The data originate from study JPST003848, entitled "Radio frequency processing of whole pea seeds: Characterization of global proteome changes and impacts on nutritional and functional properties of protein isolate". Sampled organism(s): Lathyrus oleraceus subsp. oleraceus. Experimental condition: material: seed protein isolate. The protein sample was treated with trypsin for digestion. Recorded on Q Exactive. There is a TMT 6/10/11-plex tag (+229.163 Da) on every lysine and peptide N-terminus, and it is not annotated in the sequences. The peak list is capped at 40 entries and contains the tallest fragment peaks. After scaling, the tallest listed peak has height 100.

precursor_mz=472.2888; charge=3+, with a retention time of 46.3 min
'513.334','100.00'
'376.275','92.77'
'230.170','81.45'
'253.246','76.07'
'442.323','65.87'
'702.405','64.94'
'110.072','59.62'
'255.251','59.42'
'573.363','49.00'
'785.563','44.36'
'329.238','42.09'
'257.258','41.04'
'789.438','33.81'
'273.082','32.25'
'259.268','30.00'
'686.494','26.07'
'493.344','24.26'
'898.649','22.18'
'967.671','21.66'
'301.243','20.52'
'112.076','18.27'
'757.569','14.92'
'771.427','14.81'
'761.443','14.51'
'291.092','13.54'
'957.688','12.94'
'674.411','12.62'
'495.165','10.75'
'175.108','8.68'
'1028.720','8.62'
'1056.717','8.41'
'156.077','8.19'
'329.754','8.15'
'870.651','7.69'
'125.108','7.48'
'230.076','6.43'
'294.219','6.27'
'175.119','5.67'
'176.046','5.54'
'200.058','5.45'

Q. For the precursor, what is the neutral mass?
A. The calculation (m/z − 1.00728) × 3 returns 1413.845 Da.

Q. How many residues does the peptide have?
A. Residue count: 8.

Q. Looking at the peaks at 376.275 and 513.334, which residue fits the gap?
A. Taking the difference yields 137.059, in agreement with histidine (H), residue mass 137.059.

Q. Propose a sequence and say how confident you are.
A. VLMESIHK
P(correct): 0.99
Runners-up: none

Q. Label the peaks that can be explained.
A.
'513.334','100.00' y2
'376.275','92.77' y1
'230.170','81.45' tag ion
'253.246','76.07' ?
'442.323','65.87' b2
'702.405','64.94' b4
'110.072','59.62' H immonium
'255.251','59.42' ?
'573.363','49.00' b3
'785.563','44.36' ?
'329.238','42.09' b1
'257.258','41.04' ?
'789.438','33.81' b5
'273.082','32.25' ?
'259.268','30.00' ?
'686.494','26.07' ?
'493.344','24.26' ?
'898.649','22.18' ?
'967.671','21.66' ?
'301.243','20.52' a1
'112.076','18.27' ?
'757.569','14.92' ?
'771.427','14.81' b5-H2O
'761.443','14.51' a5
'291.092','13.54' ?
'957.688','12.94' ?
'674.411','12.62' a4
'495.165','10.75' ?
'175.108','8.68' ?
'1028.720','8.62' ?
'1056.717','8.41' ?
'156.077','8.19' ?
'329.754','8.15' ?
'870.651','7.69' ?
'125.108','7.48' ?
'230.076','6.43' ?
'294.219','6.27' ?
'175.119','5.67' ?
'176.046','5.54' ?
'200.058','5.45' ?